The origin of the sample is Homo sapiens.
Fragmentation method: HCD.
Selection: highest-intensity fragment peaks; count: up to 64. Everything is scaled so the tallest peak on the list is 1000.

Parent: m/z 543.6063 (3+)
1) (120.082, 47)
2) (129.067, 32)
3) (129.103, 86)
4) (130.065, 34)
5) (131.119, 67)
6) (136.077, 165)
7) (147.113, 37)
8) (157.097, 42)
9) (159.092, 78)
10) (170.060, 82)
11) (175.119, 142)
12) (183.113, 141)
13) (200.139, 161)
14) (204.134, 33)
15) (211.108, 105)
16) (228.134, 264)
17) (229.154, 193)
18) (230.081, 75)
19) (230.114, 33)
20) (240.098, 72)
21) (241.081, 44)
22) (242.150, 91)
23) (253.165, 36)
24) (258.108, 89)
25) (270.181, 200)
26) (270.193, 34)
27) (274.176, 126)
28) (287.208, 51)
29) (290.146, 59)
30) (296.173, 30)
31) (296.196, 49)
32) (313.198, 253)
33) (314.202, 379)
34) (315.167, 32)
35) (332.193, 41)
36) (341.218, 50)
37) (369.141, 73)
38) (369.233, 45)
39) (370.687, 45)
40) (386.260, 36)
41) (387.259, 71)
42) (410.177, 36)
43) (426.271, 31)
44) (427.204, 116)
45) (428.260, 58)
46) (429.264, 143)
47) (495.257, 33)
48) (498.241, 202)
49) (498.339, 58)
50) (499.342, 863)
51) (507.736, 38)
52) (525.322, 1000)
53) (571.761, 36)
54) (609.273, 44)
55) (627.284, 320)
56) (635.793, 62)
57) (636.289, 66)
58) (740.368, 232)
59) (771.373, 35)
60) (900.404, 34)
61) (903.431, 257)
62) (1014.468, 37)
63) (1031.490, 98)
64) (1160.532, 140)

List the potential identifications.
LNLQEQYLEAHDR
Reliability: confident

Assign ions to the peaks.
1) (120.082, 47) n/a
2) (129.067, 32) n/a
3) (129.103, 86) n/a
4) (130.065, 34) n/a
5) (131.119, 67) n/a
6) (136.077, 165) Imm-Y
7) (147.113, 37) n/a
8) (157.097, 42) n/a
9) (159.092, 78) n/a
10) (170.060, 82) n/a
11) (175.119, 142) y1
12) (183.113, 141) n/a
13) (200.139, 161) a2
14) (204.134, 33) n/a
15) (211.108, 105) b2-17
16) (228.134, 264) b2
17) (229.154, 193) n/a
18) (230.081, 75) n/a
19) (230.114, 33) n/a
20) (240.098, 72) n/a
21) (241.081, 44) n/a
22) (242.150, 91) n/a
23) (253.165, 36) n/a
24) (258.108, 89) n/a
25) (270.181, 200) n/a
26) (270.193, 34) n/a
27) (274.176, 126) n/a
28) (287.208, 51) n/a
29) (290.146, 59) y2
30) (296.173, 30) n/a
31) (296.196, 49) n/a
32) (313.198, 253) n/a
33) (314.202, 379) n/a
34) (315.167, 32) n/a
35) (332.193, 41) n/a
36) (341.218, 50) b3
37) (369.141, 73) n/a
38) (369.233, 45) n/a
39) (370.687, 45) y6(2+)
40) (386.260, 36) n/a
41) (387.259, 71) n/a
42) (410.177, 36) y3-17
43) (426.271, 31) n/a
44) (427.204, 116) y3
45) (428.260, 58) n/a
46) (429.264, 143) n/a
47) (495.257, 33) n/a
48) (498.241, 202) y4
49) (498.339, 58) n/a
50) (499.342, 863) n/a
51) (507.736, 38) y8-17(2+)
52) (525.322, 1000) n/a
53) (571.761, 36) y9-18(2+)
54) (609.273, 44) y5-18
55) (627.284, 320) y5
56) (635.793, 62) y10-18(2+)
57) (636.289, 66) y10-17(2+)
58) (740.368, 232) y6
59) (771.373, 35) n/a
60) (900.404, 34) n/a
61) (903.431, 257) y7
62) (1014.468, 37) y8-17
63) (1031.490, 98) y8
64) (1160.532, 140) y9

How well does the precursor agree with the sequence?
From the calculated m/z, 543.6058, an error of +1.0 ppm follows.